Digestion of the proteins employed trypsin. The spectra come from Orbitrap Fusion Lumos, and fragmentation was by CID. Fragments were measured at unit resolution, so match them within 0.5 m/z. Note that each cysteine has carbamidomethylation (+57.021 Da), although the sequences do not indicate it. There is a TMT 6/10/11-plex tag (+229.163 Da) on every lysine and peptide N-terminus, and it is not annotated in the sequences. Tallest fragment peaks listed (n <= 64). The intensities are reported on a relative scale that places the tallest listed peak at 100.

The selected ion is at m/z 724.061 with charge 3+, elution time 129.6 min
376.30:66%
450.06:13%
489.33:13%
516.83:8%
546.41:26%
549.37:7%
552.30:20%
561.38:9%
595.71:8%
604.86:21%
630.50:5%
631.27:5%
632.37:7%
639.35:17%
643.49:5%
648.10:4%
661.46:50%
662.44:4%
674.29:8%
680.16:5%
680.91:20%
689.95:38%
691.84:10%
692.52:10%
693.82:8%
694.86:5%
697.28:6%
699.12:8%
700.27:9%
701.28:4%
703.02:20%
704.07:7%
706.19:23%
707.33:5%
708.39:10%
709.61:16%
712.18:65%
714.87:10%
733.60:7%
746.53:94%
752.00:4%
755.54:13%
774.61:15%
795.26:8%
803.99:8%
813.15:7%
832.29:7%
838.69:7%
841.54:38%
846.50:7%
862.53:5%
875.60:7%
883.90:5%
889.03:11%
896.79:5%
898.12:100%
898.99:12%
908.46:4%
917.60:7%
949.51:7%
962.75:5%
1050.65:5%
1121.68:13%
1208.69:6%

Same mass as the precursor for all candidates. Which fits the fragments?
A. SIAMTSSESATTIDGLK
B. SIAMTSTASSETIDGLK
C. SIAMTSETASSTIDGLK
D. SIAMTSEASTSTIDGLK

The answer is C.

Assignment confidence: 0.99
Annotation: y(1) at 376.30 | y(2) at 489.33 | y(3) at 546.41 | y(4) at 661.46 | y(5) at 774.61 | y(6) at 875.60 | y(7) at 962.75 | b(4) at 632.37 | b(7) at 949.51 | b(8) at 1050.65 | b(9) at 1121.68 | b(10) at 1208.69 | b(10)^2 at 604.86 | b(13)^2 at 755.54 | b(15)^2 at 841.54 | b(16)^2 at 898.12 | y(4)-H2O at 643.49 | b(11)-H2O^2 at 639.35 | b(12)-H2O^2 at 689.95 | b(13)-H2O^2 at 746.53 | b(14)-H2O^2 at 803.99 | b(16)-H2O^2 at 889.03 | y(4) isotope at 662.44